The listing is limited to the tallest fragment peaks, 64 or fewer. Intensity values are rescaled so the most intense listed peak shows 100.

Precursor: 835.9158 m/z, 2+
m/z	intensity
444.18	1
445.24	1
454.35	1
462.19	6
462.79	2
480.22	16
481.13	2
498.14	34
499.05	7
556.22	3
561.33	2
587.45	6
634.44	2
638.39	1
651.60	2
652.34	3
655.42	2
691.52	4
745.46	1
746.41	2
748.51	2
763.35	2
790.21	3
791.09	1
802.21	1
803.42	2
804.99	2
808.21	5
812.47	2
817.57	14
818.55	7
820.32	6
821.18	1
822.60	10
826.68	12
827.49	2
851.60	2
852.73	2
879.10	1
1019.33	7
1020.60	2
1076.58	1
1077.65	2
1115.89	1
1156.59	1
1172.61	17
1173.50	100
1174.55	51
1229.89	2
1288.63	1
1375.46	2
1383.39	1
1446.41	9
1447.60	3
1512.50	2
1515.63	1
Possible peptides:
1. HSASDPGPAPVVNSSSR(+6) | 99%
Modifications: a heavy SILAC label on R17
Error: +3.3 ppm
Share of listed intensity explained: 69%
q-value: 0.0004
Source protein: Transport and Golgi organization protein 1 homolog (Mia3, Q8BI84)
Precursor neutral mass: 1669.817 Da
Assignments: y5 556.22; y10 1019.33; y12 1173.50; y12²⁺ 587.45; y15 1446.41; b5 498.14; b7 652.34; b9 820.32; b5-H2O 480.22; precursor-H2O²⁺ 826.68; b5-H2O+i 481.13; b5+i 499.05; b9+i 821.18; y12+i 1174.55; y15+i 1447.60

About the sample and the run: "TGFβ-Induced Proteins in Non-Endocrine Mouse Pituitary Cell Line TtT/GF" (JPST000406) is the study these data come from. Sample from Mus musculus. Conditions of this sample: strain: TtT/GF; material: cultured cells; silac mix: vehicle (light) and SB431542 TGFβ receptor I inhibitor (heavy); fraction: fraction 13. Enzyme: trypsin. Instrument = LTQ Orbitrap. The fragment scans are low resolution (about ±0.5 m/z).